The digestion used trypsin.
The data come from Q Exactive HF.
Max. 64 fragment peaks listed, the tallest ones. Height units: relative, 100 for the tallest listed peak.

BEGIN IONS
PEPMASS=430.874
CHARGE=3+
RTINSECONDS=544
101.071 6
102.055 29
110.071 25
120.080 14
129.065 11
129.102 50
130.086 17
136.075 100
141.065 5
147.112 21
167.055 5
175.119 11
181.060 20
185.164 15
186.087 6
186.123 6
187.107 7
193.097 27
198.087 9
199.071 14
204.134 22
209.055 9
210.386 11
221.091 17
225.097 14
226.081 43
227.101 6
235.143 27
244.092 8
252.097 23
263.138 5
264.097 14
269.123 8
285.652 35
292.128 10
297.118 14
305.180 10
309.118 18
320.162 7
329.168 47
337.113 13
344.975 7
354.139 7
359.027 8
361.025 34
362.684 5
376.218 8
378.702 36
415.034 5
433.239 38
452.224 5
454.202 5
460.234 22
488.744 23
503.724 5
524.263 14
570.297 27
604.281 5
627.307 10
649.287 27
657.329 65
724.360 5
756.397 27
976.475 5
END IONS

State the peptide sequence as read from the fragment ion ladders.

Precursor m/z = 430.874, charge = 3+, neutral mass = 1289.600 Da.

y series, C-terminal end first, starting from the mass of water plus a proton (19.018):
y1 147.112: +128.094 = K
y2 204.134: +57.022 = G
y3 305.180: +101.046 = T
y4 376.218: +71.038 = A
y5 433.239: +57.021 = G
y6 570.297: +137.058 = H
y7 657.329: +87.032 = S
y8 756.397: +99.068 = V
y10 976.475: +220.078 = a mass that would fit G + Y
Step from the final y ion to the whole peptide (MH+): 314.13 = a mass that would fit Q + W

So far the sequence reads {314.13}{220.078}VSHGATGK, with masses in place of the unread parts.

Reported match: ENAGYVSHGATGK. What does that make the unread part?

- ENA: calculated 314.123, observed 314.13
- GY: calculated 220.085, observed 220.078
The whole peptide comes to 1289.600 Da, against 1289.600 measured.

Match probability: 99%
Peak identities:
mz,ion
147.112,y1
204.134,y2
305.180,y3
376.218,y4
433.239,y5
570.297,y6
285.652,y6(2+)
657.329,y7
329.168,y7(2+)
756.397,y8
378.702,y8(2+)
460.234,y9(2+)
976.475,y10
488.744,y10(2+)
524.263,y11(2+)
244.092,b2
129.102,y1-18
130.086,y1-17
186.123,y2-18
187.107,y2-17
320.162,y7-18(2+)
226.081,b2-18
297.118,b3-18
354.139,b4-18
102.055,a1
101.071,int AG-28
129.065,int AG
186.087,int NA
193.097,int GY-28
221.091,int GY
225.097,int SH
235.143,int YV-28
263.138,int YV
292.128,int AGY
110.071,H immonium
136.075,Y immonium